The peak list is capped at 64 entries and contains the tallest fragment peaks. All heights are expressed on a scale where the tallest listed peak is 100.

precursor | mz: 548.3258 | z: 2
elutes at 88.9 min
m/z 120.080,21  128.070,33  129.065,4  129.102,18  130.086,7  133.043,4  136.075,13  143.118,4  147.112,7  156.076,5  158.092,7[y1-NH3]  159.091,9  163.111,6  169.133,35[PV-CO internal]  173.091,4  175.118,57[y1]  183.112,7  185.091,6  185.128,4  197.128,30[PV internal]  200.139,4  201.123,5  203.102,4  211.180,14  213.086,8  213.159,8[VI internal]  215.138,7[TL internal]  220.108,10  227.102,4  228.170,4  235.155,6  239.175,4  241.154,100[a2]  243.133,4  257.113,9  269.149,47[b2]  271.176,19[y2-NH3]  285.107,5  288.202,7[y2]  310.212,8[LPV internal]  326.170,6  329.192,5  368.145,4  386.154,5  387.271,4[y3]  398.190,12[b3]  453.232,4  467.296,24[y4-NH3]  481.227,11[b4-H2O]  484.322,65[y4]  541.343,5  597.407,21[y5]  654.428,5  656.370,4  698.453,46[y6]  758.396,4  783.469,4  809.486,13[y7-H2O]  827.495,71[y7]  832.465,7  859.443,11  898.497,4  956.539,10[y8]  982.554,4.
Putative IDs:
- [Delta:H(2)C(2)]-LEETLPVIR (85%)
Error: +3.2 ppm
Bonds covered: 8 of 8
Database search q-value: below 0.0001
Protein: ATPase GET3 (GET3, O43681)
Position in protein: 222-230
Organism: Homo sapiens
Measured neutral mass: 1094.637 Da
Order taken from the database: none

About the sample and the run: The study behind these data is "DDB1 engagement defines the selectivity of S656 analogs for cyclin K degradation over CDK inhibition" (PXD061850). The sample derives from Homo sapiens. Proteins were cut into peptides with trypsin. Run on Q Exactive HF, fragmented with HCD.